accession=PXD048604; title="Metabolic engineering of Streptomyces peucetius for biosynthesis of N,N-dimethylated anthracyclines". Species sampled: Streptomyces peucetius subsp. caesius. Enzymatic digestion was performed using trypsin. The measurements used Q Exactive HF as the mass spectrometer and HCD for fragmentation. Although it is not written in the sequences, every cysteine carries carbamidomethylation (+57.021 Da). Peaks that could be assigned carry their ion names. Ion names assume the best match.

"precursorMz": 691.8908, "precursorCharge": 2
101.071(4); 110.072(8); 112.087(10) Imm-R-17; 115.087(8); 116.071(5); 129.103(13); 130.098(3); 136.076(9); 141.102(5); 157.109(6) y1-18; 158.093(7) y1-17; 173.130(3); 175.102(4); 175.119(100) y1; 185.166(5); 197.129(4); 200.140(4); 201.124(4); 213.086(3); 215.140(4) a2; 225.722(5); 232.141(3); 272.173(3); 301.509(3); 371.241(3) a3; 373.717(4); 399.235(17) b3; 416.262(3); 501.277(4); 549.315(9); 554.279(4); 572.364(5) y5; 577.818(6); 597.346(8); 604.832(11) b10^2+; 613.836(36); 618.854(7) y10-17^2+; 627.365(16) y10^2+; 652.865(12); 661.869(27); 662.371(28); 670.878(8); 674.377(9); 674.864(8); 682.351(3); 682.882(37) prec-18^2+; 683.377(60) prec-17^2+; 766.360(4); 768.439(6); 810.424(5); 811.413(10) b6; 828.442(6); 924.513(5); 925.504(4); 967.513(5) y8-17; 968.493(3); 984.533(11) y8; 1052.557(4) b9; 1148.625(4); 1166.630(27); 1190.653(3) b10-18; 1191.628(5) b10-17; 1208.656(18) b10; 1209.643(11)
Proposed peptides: {"ELRPWEAGIRR": "90%"}
Mods: none | Formula: C61H99N21O16